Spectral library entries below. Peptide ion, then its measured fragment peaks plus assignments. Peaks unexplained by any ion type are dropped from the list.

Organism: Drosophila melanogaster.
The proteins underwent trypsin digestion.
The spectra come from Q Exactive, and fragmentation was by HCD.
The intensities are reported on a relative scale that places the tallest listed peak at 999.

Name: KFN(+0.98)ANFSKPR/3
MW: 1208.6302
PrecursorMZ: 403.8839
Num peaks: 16
120.081 999 Imm-F
158.092 80 y1-NH3
175.119 530 y1
255.145 81 y2-NH3
272.171 446 y2
317.686 59 y5 2+
400.267 160 y3
410.226 74 y7 2+
467.739 71 y8 2+
487.298 405 y4
541.280 78 y9 2+
559.253 145 b5-NH3
634.366 182 y5
748.413 119 y6
819.448 80 y7
934.476 83 y8
ID confidence: 0.99

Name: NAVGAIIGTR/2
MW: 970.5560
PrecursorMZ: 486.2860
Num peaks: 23
129.102 149 internal VG-CO
143.118 47 internal AV-CO
157.097 36 internal VG
158.092 549 a2
169.061 26 b2-NH3
171.113 31 internal AV
175.119 144 y1
186.087 488 b2
228.135 46 internal AVG
242.150 94 internal GAI
259.140 23 y2-NH3
267.146 56 b3-H2O
268.129 88 b3-NH3
285.156 238 b3
316.161 47 y3-NH3
333.188 112 y3
341.219 43 internal VGAI
429.247 54 y4-NH3
446.272 159 y4
559.357 127 y5
630.395 99 y6
687.414 999 y7
786.483 465 y8
ID confidence: 0.99

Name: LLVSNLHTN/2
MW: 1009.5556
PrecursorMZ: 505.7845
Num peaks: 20
110.072 358 Imm-H
185.165 127 internal LV-CO
199.180 999 a2
213.160 43 internal LV
227.175 498 b2
228.134 42 internal NL
239.114 101 internal HT
251.150 62 internal LH
301.151 67 internal VSN
353.156 200 y3-H2O
371.167 262 y3
452.225 105 internal SNLH
466.241 50 y4-H2O
484.251 46 y4
598.297 48 y5
667.316 105 y6-H2O
685.325 226 y6
766.384 130 y7-H2O
784.394 223 y7
897.479 43 y8
ID confidence: 0.99